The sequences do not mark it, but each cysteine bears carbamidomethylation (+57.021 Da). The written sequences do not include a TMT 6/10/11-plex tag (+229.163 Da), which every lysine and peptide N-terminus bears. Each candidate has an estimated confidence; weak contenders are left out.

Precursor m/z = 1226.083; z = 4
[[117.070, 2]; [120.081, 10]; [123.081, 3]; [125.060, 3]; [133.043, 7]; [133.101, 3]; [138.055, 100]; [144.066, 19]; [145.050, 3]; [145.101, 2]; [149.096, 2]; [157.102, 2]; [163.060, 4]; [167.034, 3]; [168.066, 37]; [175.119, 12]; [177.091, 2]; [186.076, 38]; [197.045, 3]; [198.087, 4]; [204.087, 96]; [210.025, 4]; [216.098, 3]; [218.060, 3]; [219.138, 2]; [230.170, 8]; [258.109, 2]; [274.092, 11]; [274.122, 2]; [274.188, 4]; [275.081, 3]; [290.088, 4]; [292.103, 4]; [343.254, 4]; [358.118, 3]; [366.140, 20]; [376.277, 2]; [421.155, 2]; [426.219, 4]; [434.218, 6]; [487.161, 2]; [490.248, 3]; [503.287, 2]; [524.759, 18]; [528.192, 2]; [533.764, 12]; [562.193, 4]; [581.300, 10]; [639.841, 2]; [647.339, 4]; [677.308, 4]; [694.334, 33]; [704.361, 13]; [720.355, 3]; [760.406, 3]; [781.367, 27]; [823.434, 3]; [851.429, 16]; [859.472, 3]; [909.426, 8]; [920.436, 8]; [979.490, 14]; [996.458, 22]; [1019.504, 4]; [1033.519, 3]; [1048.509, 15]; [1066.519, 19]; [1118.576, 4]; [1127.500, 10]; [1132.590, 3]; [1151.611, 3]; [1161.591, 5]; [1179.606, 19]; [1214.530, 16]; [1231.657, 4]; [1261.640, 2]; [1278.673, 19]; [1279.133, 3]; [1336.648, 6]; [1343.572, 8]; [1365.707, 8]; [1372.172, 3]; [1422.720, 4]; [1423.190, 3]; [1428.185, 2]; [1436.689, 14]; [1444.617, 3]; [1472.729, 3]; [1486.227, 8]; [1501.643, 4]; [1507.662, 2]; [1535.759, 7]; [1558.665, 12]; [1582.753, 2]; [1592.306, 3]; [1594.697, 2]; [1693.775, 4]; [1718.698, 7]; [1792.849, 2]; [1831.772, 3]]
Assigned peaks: 175.119: y1; 274.188: y2; 434.218: y3; 694.334: y5; 781.367: y6; 909.426: y7; 996.458: y8; 1127.500: y9; 1214.530: y10; 1343.572: y11; 1444.617: y12; 1501.643: y13; 1558.665: y14; 1718.698: y15; 1831.772: y16; 343.254: b1; 503.287: b2; 647.339: b4; 704.361: b5; 851.429: b6; 979.490: b7; 1066.519: b8; 1179.606: b9; 1278.673: b10; 1365.707: b11; 1422.720: b12; 1582.753: b13; 1279.133: b19++; 1336.648: b20++; 1372.172: b21++; 1436.689: b22++; 1486.227: b23++; 1535.759: b24++; 1592.306: b25++; 677.308: y5-NH3; 1048.509: b8-H2O; 1161.591: b9-H2O; 1261.640: b10-NH3; 1693.775: b14-NH3; 1428.185: b22-NH3++; 823.434: a6; 1151.611: a9; 198.087: internal QS-H2O; 216.098: internal QS; 218.060: internal CG; 258.109: internal QE; 274.122: internal IC; 275.081: internal CGG; 421.155: internal PYC; 720.355: internal CSKD; 120.081: immonium F; 133.043: immonium C(cam); 230.170: intact tag
Possible peptides:
1) LCGSGFQSIVSGCQEICSKDAEVVLCGGTESMSQSPYCVR (almost certain, 99%)
Chemical formula: C197[13C]8H332N54[15N]2O70S6; Calculated monoisotopic mass: 4900.2674 Da; Matched intensity: 47%; Protein's organism: Mus musculus; Measured neutral mass: 4900.303 Da; Stretches of unproven order: G3-S4, Q14-K19, P36-Y37

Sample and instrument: The sample under study is from Mus musculus. Recorded for this sample: strain: C57BL/6N; material: small intestine; extract: glycopeptide enriched (ZIC-HILIC); sex: 5 male and 5 female mice plus pooled reference in one TMT set. Peptides were generated by digestion with trypsin. Tandem mass spectra were obtained on Orbitrap Exploris 240 by means of HCD fragmentation.